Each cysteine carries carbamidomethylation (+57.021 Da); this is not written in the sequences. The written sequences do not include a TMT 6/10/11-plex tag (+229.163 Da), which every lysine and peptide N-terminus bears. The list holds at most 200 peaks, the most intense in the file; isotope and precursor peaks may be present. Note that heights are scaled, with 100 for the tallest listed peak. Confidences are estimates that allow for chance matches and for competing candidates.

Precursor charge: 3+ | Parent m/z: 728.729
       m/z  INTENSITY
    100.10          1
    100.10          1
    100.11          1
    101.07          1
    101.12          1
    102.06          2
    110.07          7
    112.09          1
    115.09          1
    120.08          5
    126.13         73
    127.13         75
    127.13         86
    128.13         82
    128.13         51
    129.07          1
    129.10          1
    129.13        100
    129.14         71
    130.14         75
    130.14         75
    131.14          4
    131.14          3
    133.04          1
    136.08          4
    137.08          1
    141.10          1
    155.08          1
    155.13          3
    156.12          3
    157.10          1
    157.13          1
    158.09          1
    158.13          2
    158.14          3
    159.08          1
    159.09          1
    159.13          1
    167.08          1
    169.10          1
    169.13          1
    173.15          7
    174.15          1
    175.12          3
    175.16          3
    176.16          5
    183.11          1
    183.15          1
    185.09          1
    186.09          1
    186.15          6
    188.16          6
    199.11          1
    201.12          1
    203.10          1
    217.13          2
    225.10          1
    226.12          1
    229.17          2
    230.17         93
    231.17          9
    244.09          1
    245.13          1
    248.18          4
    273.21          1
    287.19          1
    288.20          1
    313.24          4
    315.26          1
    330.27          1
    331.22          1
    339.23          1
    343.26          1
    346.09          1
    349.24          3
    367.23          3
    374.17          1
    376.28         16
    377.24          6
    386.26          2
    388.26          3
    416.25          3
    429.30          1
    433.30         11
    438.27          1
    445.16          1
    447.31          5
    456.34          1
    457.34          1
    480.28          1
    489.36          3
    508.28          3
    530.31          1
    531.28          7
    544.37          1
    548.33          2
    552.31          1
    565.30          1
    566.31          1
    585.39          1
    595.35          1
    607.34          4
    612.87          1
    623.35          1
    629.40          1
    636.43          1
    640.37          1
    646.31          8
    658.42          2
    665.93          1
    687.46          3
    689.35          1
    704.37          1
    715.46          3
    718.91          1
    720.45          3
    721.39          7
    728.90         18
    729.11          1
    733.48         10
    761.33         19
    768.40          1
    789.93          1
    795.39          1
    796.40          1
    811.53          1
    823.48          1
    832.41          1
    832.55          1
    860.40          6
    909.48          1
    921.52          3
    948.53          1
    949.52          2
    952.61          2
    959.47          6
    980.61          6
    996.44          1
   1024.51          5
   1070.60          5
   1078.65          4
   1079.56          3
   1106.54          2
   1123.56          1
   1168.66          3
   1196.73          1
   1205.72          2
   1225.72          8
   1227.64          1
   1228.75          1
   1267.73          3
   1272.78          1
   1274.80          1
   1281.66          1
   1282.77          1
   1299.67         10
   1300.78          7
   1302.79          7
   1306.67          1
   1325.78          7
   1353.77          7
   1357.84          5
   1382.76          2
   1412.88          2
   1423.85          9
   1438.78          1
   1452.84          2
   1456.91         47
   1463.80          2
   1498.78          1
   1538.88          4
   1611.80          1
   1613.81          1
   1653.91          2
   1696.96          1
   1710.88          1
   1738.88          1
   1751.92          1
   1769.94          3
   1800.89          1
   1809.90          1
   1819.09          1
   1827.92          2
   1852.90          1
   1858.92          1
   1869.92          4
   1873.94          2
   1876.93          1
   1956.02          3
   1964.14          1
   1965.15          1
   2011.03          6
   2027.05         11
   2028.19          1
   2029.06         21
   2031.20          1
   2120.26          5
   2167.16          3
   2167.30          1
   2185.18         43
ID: WDDDVVFKNCAK
Chance of being right: 0.99
Mods: only the fixed ones; Chemical formula: C90[13C]12H157N20[15N]3O27S; Monoisotopic mass: 2183.1654 Da; Share of listed intensity explained: 67%; Bond coverage: 11 of 11; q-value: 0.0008; From protein: Spliceosome-associated protein CWC15 homolog (CWC15, Q9P013); Organism: Homo sapiens; Order not shown by the fragments: none
Fragment ions: 120.08 = immonium F, 126.13 = tag reporter, 127.13 = tag reporter, 127.13 = tag reporter, 128.13 = tag reporter, 128.13 = tag reporter, 129.13 = tag reporter, 129.14 = tag reporter, 130.14 = tag reporter, 130.14 = tag reporter, 131.14 = tag reporter, 131.14 = tag reporter, 133.04 = immonium C(cam), 159.09 = immonium W, 230.17 = whole tag, 231.17 = whole tag iso1, 346.09 = DDD internal, 376.28 = y1+, 388.26 = a1+, 416.25 = b1+, 429.30 = y2-H2O+, 445.16 = DDDV internal, 447.31 = y2+, 531.28 = b2+, 607.34 = y3+, 646.31 = b3+, 704.37 = y4-NH3+, 721.39 = y4+, 761.33 = b4+, 832.41 = a5+, 860.40 = b5+, 959.47 = b6+, 1078.65 = y5+, 1106.54 = b7+, 1225.72 = y6+, 1423.85 = y8+, 1463.80 = b8+, 1538.88 = y9+, 1653.91 = y10+, 1751.92 = y11-NH3+

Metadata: Sample organism: Homo sapiens. Experimental condition: strain: iPSC line with NKX2-1 GFP and SFTPC tdTomato reporters; material: iPSC-derived alveolar epithelial type 2 cells; genotype: doxycycline-inducible KRAS G12D in AAVS1; extract: whole proteome; tmt mix: doxycycline vs vehicle. Protein cleavage by trypsin. The measurements were made on Q Exactive HF-X. Note that fragments of known charge are reported as if singly charged.